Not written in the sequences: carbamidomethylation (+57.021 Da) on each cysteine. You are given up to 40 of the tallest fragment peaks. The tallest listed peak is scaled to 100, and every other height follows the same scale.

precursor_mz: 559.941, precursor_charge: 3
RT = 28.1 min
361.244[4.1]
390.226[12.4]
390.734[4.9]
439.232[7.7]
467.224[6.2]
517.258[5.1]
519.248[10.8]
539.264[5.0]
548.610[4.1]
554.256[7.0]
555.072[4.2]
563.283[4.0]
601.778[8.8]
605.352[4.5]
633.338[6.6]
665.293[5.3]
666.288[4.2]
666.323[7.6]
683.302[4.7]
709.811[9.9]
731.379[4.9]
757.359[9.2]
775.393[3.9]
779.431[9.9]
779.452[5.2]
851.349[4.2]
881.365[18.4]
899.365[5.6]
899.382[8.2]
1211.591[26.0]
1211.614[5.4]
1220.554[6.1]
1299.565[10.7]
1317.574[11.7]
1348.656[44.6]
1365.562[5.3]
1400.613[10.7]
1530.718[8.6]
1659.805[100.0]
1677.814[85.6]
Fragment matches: 361.24: y3 +TLK; 779.43: y6 +FRD; 390.23: y6^2; 1211.59: y10; 1348.66: y11 +H; 731.38: y12^2 +I; 467.22: b4; 554.26: b5 +S; 683.30: b6 +E; 899.38: b8 +TD; 601.78: b10^2 +FR; 1317.57: b11 +D; 709.81: b12^2 +T; 439.23: y7-NH3^2; 666.32: y11-NH3^2; 665.29: b6-H2O; 881.37: b8-H2O; 1299.57: b11-H2O; 1400.61: b12-H2O; 757.36: b13-H2O^2; 1677.81: parent
First choice: ESIHSETDFRDTLK - near certain
Mods: none | Chemical formula: C71H112N20O27 | Matched intensity: 61% | Cleavages seen: 9 of 13 | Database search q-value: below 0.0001 | Protein match: Phospho-sugar mutase (D1632_11660, A0A3M7L8J5) | Species: Chryseobacterium nematophagum | Observed mass: 1676.801 Da | Residues the ladder does not order: E1-S2, T7-D8, F9-R10, L13-K14

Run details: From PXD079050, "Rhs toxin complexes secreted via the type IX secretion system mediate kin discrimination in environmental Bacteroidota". The origin of the sample is Chryseobacterium nematophagum. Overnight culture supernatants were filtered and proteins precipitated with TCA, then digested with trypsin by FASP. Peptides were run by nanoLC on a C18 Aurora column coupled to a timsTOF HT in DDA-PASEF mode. Recorded for this sample: material: culture supernatant (secreted proteins); genotype: wild type; time: overnight culture; extract: TCA precipitation. Proteins were subjected to digestion with trypsin. The instrument in this experiment was timsTOF HT.